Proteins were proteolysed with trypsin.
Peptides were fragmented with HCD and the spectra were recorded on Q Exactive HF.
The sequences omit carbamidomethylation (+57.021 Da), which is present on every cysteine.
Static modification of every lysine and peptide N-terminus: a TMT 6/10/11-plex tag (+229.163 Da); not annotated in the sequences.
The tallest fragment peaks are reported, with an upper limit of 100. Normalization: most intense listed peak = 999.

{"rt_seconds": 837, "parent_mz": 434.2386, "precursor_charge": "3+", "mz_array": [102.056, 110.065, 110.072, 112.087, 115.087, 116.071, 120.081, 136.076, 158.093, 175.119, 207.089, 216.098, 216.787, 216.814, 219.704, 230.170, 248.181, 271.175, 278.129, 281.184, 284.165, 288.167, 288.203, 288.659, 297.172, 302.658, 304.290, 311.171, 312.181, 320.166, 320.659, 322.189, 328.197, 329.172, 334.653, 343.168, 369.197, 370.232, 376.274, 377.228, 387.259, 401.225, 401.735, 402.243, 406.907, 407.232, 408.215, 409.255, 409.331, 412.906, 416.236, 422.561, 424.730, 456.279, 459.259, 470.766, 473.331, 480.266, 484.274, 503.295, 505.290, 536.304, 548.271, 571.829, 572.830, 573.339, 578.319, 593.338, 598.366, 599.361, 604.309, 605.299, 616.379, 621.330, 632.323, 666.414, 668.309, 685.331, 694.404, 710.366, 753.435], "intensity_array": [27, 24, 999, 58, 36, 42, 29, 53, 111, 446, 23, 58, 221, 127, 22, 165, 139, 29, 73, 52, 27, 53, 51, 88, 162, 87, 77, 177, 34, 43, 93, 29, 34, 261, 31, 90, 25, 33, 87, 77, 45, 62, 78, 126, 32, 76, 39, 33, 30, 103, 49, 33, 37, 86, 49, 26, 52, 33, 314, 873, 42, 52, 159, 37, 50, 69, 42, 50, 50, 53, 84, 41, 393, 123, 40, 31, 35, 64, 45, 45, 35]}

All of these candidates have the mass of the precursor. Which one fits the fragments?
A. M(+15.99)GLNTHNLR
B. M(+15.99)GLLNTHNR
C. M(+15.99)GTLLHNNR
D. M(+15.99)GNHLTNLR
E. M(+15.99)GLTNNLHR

D; M(+15.99)GNHLTNLR.

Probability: 99%
Identified fragments: 110.07 = H immonium; 503.30 = y(4); 175.12 = y(1); 616.38 = y(5); 484.27 = b(3)-CH4SO; 230.17 = cleaved tag; 548.27 = b(3); 402.24 = y(3); 621.33 = b(4)-CH4SO; 158.09 = y(1)-NH3; 412.91 = prec-CH4SO(3+); 343.17 = b(4)(2+); 377.23 = y(6)(2+); 685.33 = b(4); 112.09 = R-NH3 immonium; 216.10 = internal TN; 288.20 = y(2); 598.37 = y(5)-H2O; 668.31 = b(4)-NH3; 753.44 = y(6); 370.23 = b(2)-CH4SO; 334.65 = b(4)-NH3(2+); 271.18 = y(2)-NH3